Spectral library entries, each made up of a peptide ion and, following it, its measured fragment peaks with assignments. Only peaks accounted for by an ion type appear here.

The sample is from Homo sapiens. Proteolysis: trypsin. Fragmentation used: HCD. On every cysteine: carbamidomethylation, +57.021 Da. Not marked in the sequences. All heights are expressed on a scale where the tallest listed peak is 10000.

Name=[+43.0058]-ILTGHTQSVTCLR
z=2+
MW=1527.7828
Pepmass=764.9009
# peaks
964.4846/10000 y8+, 686.8516/8107 y12++
756.3878/7589 precursor-NH3++, 630.3101/7566 y11++
863.4370/5862 y7+, 735.3807/5433 y6+
1158.5636/4977 y10+, 755.8903/4911 precursor-H2O++
551.2755/4513 y9++, 1259.6133/4397 y11+
579.7864/3696 y10++, 270.1804/3669 b2+
1101.5432/2799 y9+, 621.3034/2647 b11++
677.8452/2608 b12++, 549.2800/2515 y4+
570.7854/2386 y10-H2O++, 542.2693/2000 y9-H2O++
565.3065/1876 b5+, 648.3472/1453 y5+
666.3558/1440 b6+, 410.2403/1299 b4-H2O+
Match probability: 99%

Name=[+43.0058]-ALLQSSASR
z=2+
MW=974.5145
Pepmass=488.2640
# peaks
635.3090/10000 y6+, 507.2510/7080 y5+
228.1338/6851 b2+, 748.3928/5210 y7+
618.2828/1837 y6-NH3+, 420.2176/1674 y4+
617.2990/1152 y6-H2O+, 242.1486/1086 int. LQ
341.2180/977 b3+, 861.4799/953 y8+
200.1380/853 a2+, 333.1871/784 y3+
309.1537/760 y6-H2O++, 262.1501/649 y2+
227.1725/617 int. LL, 199.1797/317 int. LL-CO
366.1885/314 y7-NH3++
Match probability: 99%